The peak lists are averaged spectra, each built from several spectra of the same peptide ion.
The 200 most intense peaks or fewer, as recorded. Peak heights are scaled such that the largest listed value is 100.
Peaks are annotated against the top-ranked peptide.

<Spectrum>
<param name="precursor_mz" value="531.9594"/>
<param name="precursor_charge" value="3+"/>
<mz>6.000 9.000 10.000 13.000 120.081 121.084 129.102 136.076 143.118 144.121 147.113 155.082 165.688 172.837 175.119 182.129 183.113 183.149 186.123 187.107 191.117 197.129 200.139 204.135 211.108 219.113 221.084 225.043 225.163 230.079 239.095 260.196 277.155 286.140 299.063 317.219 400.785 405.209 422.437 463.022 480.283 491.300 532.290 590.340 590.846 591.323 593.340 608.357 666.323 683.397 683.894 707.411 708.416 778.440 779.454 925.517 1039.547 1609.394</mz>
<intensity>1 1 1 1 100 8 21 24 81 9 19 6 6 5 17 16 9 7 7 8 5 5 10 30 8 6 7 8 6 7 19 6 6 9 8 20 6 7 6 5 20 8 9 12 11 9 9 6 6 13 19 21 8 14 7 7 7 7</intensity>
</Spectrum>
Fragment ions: 147.113 y(1) | 204.135 y(2) | 317.219 y(3) | 480.283 y(4) | 707.411 y(6) | 778.440 y(7) | 925.517 y(8) | 129.102 y(1)-H2O | 186.123 y(2)-H2O | 187.107 y(2)-NH3 | 143.118 a(2) | 191.117 FA-CO internal | 219.113 FA internal | 277.155 YL internal | 286.140 DGL internal | 405.209 QYL internal | 120.081 imm(F) | 136.076 imm(Y) | 121.084 imm(F) iso1 | 144.121 a(2) iso1 | 708.416 y(6) iso1 | 779.454 y(7) iso1
Likeliest peptide: GLVDGLNFAVQYLGK, 0.99
Modifications: none; Calculated monoisotopic mass: 1592.8562 Da; Cleavages seen: 7 of 14; Residues whose order the peaks leave open: G1-N7, V10-Q11

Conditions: Material from Escherichia coli was analysed. Ions fragmented via HCD.